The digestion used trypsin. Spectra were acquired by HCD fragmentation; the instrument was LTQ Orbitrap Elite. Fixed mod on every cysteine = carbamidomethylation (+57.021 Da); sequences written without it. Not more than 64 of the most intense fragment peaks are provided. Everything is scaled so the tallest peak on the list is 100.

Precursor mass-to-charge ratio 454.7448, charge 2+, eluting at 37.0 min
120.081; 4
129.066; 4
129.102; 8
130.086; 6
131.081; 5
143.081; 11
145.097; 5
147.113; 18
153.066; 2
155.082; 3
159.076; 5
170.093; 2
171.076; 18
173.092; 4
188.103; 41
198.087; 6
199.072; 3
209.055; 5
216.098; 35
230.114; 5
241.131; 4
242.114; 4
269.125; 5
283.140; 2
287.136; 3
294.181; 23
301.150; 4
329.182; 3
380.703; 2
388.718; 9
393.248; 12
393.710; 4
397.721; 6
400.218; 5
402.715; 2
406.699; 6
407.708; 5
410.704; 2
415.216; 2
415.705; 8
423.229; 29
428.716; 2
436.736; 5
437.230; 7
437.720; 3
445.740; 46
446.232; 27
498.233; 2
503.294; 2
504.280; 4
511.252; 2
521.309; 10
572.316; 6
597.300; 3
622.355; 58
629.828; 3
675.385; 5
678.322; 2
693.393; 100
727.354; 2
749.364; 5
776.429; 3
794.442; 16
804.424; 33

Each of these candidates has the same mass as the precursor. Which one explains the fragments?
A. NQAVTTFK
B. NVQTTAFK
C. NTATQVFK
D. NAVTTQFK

C.

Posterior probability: 99%
Assignments: 120.08 immonium F | 129.10 y1-H2O | 130.09 y1-NH3 | 145.10 int TA-CO | 147.11 y1 | 155.08 int TA-H2O | 173.09 int TA | 188.10 a2 | 198.09 b2-H2O | 199.07 b2-NH3 | 216.10 b2 | 230.11 int TQ | 269.13 b3-H2O | 283.14 int ATQ-H2O | 287.14 b3 | 294.18 y2 | 301.15 int ATQ | 329.18 int TQV | 388.72 y7-H2O++ | 393.25 y3 | 397.72 y7++ | 400.22 int ATQV | 445.74 p-H2O++ | 446.23 p-NH3++ | 498.23 b5-H2O | 503.29 y4-H2O | 504.28 y4-NH3 | 521.31 y4 | 597.30 b6-H2O | 622.36 y5 | 675.39 y6-H2O | 693.39 y6 | 776.43 y7-H2O | 794.44 y7